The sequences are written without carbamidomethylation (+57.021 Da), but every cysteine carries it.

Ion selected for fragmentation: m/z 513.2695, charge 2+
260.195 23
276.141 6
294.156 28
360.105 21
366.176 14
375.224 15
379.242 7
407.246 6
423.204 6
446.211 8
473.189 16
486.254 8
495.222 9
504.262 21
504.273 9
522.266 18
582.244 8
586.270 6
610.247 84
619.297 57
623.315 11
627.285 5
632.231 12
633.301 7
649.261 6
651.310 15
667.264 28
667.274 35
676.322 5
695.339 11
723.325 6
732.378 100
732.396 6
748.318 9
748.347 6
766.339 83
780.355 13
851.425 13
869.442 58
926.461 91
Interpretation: VGHIDEDLK
ID confidence: 0.99
Elemental formula: C44H72N12O16
Monoisotopic mass: 1024.5189 Da
Mass error: +5.4 ppm
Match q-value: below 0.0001
Species: Chryseobacterium nematophagum
Observed mass: 1024.524 Da
Assignments: y2 at 260.195; y3 at 375.224; y4 at 504.262; y5 at 619.297; y6 at 732.378; y7 at 869.442; y8 at 926.461; b3 at 294.156; b4 at 407.246; b5 at 522.266; b6 at 651.310; b7 at 766.339; y4-H2O at 486.254; y7-H2O at 851.425; b3-H2O at 276.141; b6-H2O at 633.301; b7-H2O at 748.318; a6 at 623.315; int(DED) at 360.105; int(HID) at 366.176; int(IDED) at 473.189; int(HIDE) at 495.222

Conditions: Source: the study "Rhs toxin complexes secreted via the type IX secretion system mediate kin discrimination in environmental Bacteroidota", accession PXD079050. The biological source of the sample is Chryseobacterium nematophagum. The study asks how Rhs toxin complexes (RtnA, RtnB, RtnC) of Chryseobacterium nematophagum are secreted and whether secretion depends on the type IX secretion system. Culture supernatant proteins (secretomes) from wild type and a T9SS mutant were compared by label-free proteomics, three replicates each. Sample details: material: culture supernatant (secreted proteins); time: overnight culture; extract: TCA precipitation. The proteins had been digested by trypsin. Run on timsTOF HT.